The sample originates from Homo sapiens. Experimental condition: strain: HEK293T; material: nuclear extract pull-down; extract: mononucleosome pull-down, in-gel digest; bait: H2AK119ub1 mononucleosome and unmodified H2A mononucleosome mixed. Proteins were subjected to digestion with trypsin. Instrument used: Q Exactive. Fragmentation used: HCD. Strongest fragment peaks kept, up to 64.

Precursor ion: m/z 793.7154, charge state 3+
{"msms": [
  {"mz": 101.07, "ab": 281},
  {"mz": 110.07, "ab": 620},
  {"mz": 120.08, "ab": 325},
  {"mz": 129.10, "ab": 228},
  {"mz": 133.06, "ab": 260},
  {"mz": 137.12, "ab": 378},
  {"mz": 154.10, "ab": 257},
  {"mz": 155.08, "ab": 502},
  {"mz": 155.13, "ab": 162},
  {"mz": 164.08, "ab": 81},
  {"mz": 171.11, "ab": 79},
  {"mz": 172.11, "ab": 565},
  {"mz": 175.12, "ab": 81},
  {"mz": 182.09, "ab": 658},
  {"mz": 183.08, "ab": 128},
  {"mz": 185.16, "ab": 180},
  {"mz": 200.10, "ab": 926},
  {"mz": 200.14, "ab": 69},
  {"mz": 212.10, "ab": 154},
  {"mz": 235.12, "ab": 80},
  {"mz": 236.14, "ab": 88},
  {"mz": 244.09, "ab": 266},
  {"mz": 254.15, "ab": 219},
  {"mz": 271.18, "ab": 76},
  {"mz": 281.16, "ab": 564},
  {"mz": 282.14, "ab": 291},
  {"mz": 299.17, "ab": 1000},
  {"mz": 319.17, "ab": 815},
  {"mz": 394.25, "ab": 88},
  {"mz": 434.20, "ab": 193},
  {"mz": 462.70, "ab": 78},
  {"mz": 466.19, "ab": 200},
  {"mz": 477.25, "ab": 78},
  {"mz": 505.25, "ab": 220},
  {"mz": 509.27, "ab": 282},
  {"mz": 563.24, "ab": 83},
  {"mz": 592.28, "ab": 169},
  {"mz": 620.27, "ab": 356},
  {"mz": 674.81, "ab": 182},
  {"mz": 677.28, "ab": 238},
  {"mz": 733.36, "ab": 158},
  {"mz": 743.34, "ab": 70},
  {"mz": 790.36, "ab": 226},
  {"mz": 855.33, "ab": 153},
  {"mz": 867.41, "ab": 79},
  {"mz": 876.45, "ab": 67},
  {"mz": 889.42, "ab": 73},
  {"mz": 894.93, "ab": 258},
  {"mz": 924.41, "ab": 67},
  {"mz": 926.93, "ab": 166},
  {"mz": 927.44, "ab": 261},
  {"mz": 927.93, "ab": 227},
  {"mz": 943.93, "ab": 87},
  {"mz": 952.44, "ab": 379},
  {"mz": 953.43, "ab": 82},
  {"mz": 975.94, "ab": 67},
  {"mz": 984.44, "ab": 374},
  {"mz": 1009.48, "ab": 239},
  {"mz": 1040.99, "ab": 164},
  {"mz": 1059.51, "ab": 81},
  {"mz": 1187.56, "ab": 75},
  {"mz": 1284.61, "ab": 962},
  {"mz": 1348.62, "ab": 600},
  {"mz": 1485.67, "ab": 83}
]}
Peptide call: QAVIN(deam)GPNVHPGASM(ox)VINEDGSR
Match confidence: fairly confident, 95%
Modified residues: deamidation on N5 and oxidation on M15 | Observed mass: 2378.124 Da
Annotation:
- 101.07: a1
- 110.07: imm. H
- 155.08: GP internal
- 171.11: AV internal
- 172.11: a2
- 175.12: y1
- 182.09: b2-H2O
- 183.08: b2-NH3
- 200.10: b2
- 212.10: PN internal
- 235.12: HP internal
- 244.09: NE internal
- 271.18: a3
- 281.16: b3-H2O
- 282.14: b3-NH3
- 299.17: b3
- 319.17: y3
- 394.25: b4-H2O
- 434.20: y4
- 509.27: b5-H2O
- 563.24: y5
- 674.81: y13^2
- 677.28: y6
- 743.34: y14^2
- 790.36: y7
- 876.45: b9-H2O
- 894.93: y18-CH4SO^2
- 926.93: y18^2
- 952.44: y19-CH4SO^2
- 975.94: y19-NH3^2
- 984.44: y19^2
- 1040.99: y20^2
- 1059.51: b21^2
- 1187.56: y12-CH4SO
- 1284.61: y13-CH4SO
- 1348.62: y13
- 1485.67: y14